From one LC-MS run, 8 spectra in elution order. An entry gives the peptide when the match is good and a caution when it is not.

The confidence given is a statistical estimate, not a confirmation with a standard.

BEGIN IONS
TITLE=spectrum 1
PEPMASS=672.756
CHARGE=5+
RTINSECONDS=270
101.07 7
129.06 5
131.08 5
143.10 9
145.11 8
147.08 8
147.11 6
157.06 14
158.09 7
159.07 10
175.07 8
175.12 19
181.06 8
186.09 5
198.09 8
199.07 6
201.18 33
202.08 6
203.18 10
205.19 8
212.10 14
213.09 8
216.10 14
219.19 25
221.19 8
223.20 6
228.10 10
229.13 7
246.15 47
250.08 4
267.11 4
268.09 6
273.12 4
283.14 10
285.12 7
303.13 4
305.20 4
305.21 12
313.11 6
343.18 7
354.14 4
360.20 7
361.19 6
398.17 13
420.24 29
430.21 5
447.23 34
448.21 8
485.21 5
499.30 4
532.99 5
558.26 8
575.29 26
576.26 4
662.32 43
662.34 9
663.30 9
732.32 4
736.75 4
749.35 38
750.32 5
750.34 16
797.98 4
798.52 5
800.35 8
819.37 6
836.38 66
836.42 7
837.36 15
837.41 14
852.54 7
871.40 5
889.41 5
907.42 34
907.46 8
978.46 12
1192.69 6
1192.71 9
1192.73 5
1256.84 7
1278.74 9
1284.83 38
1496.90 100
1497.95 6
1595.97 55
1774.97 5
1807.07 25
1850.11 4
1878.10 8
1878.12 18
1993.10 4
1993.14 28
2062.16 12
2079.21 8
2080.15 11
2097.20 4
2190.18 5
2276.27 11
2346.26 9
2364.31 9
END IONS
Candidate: (itraq8)-DK(itraq8)K(itraq8)PDVPNAN(deam)SQSSAASSSQSNAR
Posterior probability: 0.65
Other possibilities: (itraq8)-DK(itraq8)K(itraq8)PDVPN(deam)ANSQSSAASSSQSNAR (prob. 0.15); (itraq8)-DK(itraq8)K(itraq8)PDVPNANSQSSAASSSQSNAR at M+1 (prob. 0.10); (itraq8)-DK(itraq8)K(itraq8)PDVPNANSQ(deam)SSAASSSQSNAR (prob. 0.05)
Measured neutral mass: 3358.744 Da
Ion assignments, assuming the first:
175.12: y1 +R
246.15: y2 +A
360.20: y3 +N
447.23: y4 +S
575.29: y5 +Q
662.32: y6 +S
749.35: y7 +S
836.38: y8 +S
907.42: y9 +A
978.46: y10 +A
420.24: b1 +(itraq8)-D
852.54: b2 +K(itraq8)
1284.83: b3 +K(itraq8)
1496.90: b5 +PD
1595.97: b6 +V
1807.07: b8 +PN
1878.12: b9 +A
1993.14: b10 +N(deam)
2080.15: b11 +S
736.75: b12^3+ +Q
158.09: y1-NH3
229.13: y2-NH3
343.18: y3-NH3
430.21: y4-NH3
558.26: y5-NH3
732.32: y7-NH3
889.41: y9-H2O
2062.16: b11-H2O
2364.31: b14-H2O
1256.84: a3
1850.11: a9
131.08: int SA-CO
147.08: int SS-CO
157.06: int SS-H2O
159.07: int SA
175.07: int SS
186.09: int NA
198.09: int SQ-H2O
202.08: int SN
212.10: int PN
213.09: int PD
216.10: int SQ
273.12: int SNA
283.14: int PNA
101.07: Q immonium
305.21: cleaved tag

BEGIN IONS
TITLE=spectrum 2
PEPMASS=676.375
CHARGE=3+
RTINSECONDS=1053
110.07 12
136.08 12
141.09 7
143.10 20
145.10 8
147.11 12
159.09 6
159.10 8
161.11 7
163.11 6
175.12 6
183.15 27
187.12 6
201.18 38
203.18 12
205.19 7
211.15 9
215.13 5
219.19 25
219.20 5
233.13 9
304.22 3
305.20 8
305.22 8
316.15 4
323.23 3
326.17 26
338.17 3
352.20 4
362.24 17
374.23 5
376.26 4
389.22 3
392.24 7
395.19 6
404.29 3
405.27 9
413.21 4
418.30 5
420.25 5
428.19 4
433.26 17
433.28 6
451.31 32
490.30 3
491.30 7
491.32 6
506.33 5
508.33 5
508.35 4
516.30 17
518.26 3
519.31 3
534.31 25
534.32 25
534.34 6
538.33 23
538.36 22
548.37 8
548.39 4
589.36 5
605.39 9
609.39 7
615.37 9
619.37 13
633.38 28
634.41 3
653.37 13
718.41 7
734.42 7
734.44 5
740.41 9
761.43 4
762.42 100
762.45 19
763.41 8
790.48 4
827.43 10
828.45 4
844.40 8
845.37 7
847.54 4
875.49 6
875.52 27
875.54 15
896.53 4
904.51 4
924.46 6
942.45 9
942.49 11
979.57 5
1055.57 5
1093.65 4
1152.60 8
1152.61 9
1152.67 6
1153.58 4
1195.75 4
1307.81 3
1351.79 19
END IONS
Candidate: (itraq8)-GATVEIPLDSSN(deam)SK(itraq8)
Posterior probability: 0.99
Other possibilities: nothing close
Modified residues: an iTRAQ 8-plex tag on the N-terminus, deamidation on N12 and an iTRAQ 8-plex tag on K14; Matched intensity: 38%; Bonds covered: 12 of 13; Measured neutral mass: 2026.103 Da; Residues whose order the peaks leave open: L8-D9
Ion assignments:
451.31: y1 +K(itraq8)
538.36: y2 +S
653.37: y3 +N(deam)
740.41: y4 +S
827.43: y5 +S
1055.57: y7 +LD
1152.60: y8 +P
362.24: b1 +(itraq8)-G
433.28: b2 +A
534.32: b3 +T
633.38: b4 +V
762.42: b5 +E
875.52: b6 +I
924.46: y6-H2O
516.30: b3-H2O
615.37: b4-H2O
405.27: a2
506.33: a3
734.44: a5
316.15: int LDS
326.17: int PLD
305.22: cleaved tag

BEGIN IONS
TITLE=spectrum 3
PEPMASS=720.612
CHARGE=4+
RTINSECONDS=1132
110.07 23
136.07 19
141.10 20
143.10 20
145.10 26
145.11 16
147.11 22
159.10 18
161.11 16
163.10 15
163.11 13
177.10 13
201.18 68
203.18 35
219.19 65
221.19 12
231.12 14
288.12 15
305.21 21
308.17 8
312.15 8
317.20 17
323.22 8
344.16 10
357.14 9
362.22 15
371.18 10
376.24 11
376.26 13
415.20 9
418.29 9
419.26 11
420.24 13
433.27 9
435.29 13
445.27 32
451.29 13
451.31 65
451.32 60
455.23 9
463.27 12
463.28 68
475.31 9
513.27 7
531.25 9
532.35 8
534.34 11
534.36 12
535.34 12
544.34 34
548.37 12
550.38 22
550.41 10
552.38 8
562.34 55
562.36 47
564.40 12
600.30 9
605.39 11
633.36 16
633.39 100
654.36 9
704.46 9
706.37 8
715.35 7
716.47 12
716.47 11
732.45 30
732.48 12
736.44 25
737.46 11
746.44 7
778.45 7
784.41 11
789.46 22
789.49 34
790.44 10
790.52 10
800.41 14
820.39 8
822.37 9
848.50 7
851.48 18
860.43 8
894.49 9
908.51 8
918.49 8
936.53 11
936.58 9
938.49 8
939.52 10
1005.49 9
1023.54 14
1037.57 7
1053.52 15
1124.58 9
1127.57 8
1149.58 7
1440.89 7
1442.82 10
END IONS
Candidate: (itraq8)-ASVPSGDSSGMYEAVELRDGDK(itraq8) at M+1
Posterior probability: 0.80
Other possibilities: none of these (prob. 0.20)
Measured neutral mass: 2878.419 Da (M+1 peak)
Ion assignments:
451.32: y1 +K(itraq8)
894.49: y5
376.24: b1 +(itraq8)-A
463.28: b2 +S
562.34: b3 +V
746.44: b5 +PS
918.49: b7 +GD
1149.58: b10 +SSG
445.27: b2-H2O
544.34: b3-H2O
435.29: a2
534.36: a3
305.21: cleaved tag

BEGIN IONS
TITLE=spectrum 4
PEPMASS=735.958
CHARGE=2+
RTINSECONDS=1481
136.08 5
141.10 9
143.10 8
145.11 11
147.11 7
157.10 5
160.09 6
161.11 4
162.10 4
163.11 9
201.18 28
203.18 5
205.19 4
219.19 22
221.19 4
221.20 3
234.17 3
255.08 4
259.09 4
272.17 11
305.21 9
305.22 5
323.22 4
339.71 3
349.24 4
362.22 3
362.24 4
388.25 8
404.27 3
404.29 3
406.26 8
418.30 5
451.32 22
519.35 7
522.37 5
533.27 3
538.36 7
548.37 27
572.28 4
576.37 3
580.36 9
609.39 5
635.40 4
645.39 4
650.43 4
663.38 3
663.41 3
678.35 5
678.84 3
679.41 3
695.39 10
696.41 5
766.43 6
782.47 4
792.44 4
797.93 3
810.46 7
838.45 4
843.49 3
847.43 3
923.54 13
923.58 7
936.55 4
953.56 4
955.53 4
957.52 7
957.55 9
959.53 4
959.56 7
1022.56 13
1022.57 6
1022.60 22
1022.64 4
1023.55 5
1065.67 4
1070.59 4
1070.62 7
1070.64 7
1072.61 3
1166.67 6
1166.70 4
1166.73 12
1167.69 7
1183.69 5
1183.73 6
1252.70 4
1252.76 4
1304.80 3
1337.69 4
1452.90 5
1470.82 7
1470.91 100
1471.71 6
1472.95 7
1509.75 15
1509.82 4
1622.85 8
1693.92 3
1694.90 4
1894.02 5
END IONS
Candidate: (itraq8)-TIGSFLPK(itraq8)
Posterior probability: 0.85
Other possibilities: none of these (prob. 0.15)
Modified residues: an iTRAQ 8-plex tag on the N-terminus and an iTRAQ 8-plex tag on K8; Matched intensity: 29%; Bonds covered: 7 of 7; Measured neutral mass: 1469.901 Da; Residues whose order the peaks leave open: none
Ion assignments:
451.32: y1 +K(itraq8)
548.37: y2 +P
1065.67: y7
406.26: b1 +(itraq8)-T
519.35: b2 +I
576.37: b3 +G
663.41: b4 +S
810.46: b5 +F
923.54: b6 +L
645.39: b4-H2O
635.40: a4
782.47: a5
1470.91: parent
305.21: cleaved tag

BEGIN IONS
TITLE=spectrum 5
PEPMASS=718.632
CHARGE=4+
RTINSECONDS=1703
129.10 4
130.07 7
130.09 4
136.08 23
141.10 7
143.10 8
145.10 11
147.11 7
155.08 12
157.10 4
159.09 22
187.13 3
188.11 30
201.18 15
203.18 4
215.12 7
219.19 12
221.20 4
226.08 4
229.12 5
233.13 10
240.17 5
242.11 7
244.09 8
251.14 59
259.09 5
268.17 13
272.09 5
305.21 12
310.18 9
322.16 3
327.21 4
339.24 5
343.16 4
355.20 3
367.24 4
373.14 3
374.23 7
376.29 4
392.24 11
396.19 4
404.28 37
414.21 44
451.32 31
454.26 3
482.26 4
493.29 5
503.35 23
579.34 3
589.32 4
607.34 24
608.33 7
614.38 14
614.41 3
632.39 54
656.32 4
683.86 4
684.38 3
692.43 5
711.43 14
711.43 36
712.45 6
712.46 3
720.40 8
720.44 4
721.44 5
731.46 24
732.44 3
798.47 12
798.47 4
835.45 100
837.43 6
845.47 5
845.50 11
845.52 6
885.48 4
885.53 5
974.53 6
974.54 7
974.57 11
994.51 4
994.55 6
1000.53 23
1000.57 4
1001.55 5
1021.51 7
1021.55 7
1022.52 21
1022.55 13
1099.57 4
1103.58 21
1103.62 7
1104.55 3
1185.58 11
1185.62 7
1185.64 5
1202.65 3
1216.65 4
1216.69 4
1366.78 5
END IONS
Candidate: (itraq8)-VVEVNEELN(deam)SSPGLVN(deam)SSPYK(itraq8)
Posterior probability: 0.60
Other possibilities: (itraq8)-VVEVNEELNSSPGLVN(deam)SSPYK(itraq8) at M+1 (prob. 0.20); none of these (prob. 0.20)
Deamidation and a 13C precursor both add about 1 Da.
Measured neutral mass: 2870.499 Da
Ion assignments, assuming the first:
451.32: y1 +K(itraq8)
614.38: y2 +Y
711.43: y3 +P
798.47: y4 +S
1000.53: y6 +N(deam)S
404.28: b1 +(itraq8)-V
503.35: b2 +V
632.39: b3 +E
731.46: b4 +V
845.50: b5 +N
974.54: b6 +E
1103.58: b7 +E
376.29: a1
242.11: int SPG
268.17: int PGL
343.16: int EVN
367.24: int PGLV
373.14: int NEE
482.26: int PGLVN(deam)
136.08: Y immonium
305.21: cleaved tag

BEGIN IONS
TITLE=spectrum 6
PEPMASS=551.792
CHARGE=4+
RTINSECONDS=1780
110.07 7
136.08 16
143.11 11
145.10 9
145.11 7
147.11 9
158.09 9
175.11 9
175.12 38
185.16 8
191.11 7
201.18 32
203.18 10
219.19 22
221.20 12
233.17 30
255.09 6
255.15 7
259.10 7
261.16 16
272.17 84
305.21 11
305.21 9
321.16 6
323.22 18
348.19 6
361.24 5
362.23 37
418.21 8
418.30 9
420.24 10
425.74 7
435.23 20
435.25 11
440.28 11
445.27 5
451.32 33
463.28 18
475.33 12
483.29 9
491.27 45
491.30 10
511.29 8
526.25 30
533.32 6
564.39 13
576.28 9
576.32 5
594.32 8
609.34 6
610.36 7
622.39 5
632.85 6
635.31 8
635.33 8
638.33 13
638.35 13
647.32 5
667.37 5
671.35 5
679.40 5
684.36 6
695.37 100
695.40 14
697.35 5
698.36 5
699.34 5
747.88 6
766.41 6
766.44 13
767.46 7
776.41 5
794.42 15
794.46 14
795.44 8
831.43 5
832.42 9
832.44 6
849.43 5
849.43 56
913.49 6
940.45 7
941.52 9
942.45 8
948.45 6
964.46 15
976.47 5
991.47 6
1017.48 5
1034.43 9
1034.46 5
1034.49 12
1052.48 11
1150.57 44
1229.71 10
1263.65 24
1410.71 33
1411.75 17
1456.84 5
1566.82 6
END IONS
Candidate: (itraq8)-GEFGVFLVSN(deam)GSNRPYR
Posterior probability: 0.99
Other possibilities: nothing close
Modified residues: an iTRAQ 8-plex tag on the N-terminus and deamidation on N10; Matched intensity: 46%; Bonds covered: 12 of 16; Measured neutral mass: 2203.139 Da; Residues whose order the peaks leave open: G11-R14, P15-Y16
Ion assignments:
175.12: y1 +R
435.23: y3 +PY
849.43: y7
964.46: y8 +N(deam)
526.25: y9^2+ +S
1150.57: y10 +V
1263.65: y11 +L
1410.71: y12 +F
1566.82: y14 +GV
362.23: b1 +(itraq8)-G
491.27: b2 +E
638.35: b3 +F
695.37: b4 +G
941.52: b6 +VF
158.09: y1-NH3
321.16: y2-NH3
418.21: y3-NH3
831.43: y7-H2O
832.42: y7-NH3
1034.46: y9-NH3
697.35: y12-NH3^2+
776.41: b5-H2O
463.28: a2
667.37: a4
233.17: int FL-CO
261.16: int FL
136.08: Y immonium
305.21: cleaved tag

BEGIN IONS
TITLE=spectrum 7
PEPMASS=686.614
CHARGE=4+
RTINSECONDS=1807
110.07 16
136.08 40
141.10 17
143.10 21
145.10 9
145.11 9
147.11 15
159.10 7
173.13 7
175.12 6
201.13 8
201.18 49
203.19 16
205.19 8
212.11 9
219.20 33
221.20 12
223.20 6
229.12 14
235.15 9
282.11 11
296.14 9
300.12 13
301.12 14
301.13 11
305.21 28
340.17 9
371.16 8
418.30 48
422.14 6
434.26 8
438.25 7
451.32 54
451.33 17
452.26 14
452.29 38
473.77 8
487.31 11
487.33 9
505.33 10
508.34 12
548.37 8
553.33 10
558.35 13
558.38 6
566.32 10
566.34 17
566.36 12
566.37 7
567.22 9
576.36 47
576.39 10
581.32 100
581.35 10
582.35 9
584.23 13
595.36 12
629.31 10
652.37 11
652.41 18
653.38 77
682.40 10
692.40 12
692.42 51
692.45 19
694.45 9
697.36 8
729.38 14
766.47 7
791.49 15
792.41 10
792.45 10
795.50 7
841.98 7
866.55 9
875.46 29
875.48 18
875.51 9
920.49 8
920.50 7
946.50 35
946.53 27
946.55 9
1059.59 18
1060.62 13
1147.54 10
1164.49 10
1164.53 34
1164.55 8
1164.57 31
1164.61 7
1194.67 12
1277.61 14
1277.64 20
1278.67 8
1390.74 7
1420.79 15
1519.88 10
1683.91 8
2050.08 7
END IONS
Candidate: (itraq8)-FEPNQEDLILQGDSSISN(deam)K(itraq8)
Posterior probability: 0.99
Other possibilities: nothing close
Modified residues: an iTRAQ 8-plex tag on the N-terminus, deamidation on N18 and an iTRAQ 8-plex tag on K19; Matched intensity: 25%; Bonds covered: 10 of 18; Measured neutral mass: 2742.427 Da; Residues whose order the peaks leave open: P3-N4, E6-D7, I9-S15
Ion assignments:
451.32: y1 +K(itraq8)
566.34: y2 +N(deam)
653.38: y3 +S
766.47: y4 +I
452.29: b1 +(itraq8)-F
581.32: b2 +E
792.41: b4 +PN
920.49: b5 +Q
1164.55: b7 +ED
1277.64: b8 +L
1147.54: b7-NH3
553.33: a2
301.12: int QGD
584.23: int PNQED
305.21: cleaved tag

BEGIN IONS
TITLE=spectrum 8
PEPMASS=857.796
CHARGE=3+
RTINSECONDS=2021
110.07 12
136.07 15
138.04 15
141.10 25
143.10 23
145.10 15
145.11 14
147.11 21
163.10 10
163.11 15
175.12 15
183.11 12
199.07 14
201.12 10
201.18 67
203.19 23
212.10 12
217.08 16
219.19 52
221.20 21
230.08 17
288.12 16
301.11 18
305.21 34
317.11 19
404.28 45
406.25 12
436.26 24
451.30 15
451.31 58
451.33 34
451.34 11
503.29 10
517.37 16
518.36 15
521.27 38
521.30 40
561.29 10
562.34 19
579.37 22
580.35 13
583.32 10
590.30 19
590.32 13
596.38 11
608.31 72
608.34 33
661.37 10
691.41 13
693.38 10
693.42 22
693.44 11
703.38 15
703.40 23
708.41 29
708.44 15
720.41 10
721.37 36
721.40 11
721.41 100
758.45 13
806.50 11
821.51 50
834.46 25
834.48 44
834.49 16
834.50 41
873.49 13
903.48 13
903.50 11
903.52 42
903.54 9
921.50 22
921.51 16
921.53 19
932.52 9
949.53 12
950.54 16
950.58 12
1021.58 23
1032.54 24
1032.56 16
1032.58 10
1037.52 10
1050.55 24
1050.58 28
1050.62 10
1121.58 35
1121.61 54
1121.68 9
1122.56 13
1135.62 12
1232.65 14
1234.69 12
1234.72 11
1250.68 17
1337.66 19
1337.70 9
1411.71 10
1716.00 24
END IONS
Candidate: (itraq8)-TDSLLSEALSNNAELEQK(itraq8) at M+1
Posterior probability: 0.45
Other possibilities: (itraq8)-TDSLLSEALSN(deam)NAELEQK(itraq8) (prob. 0.40); none of these (prob. 0.15)
Deamidation and a 13C precursor both add about 1 Da.
Measured neutral mass: 2570.366 Da (M+1 peak)
Ion assignments, assuming the first:
451.31: y1 +K(itraq8)
579.37: y2 +Q
708.41: y3 +E
821.51: y4 +L
950.54: y5 +E
1021.58: y6 +A
1135.62: y7 +N
521.30: b2 +(itraq8)-TD
608.31: b3 +S
721.40: b4 +L
834.49: b5 +L
921.51: b6 +S
1050.55: b7 +E
1121.61: b8 +A
1234.69: b9 +L
562.34: y2-NH3
932.52: y5-H2O
1232.65: y8-NH3
503.29: b2-H2O
590.32: b3-H2O
703.40: b4-H2O
903.50: b6-H2O
1032.56: b7-H2O
305.21: cleaved tag

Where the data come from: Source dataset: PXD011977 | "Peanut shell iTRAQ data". Organism of origin: Arachis hypogaea. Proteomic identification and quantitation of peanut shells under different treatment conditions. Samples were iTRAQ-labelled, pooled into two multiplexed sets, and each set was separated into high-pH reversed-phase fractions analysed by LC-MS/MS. For digestion, trypsin was used. Data were collected on TripleTOF 5600.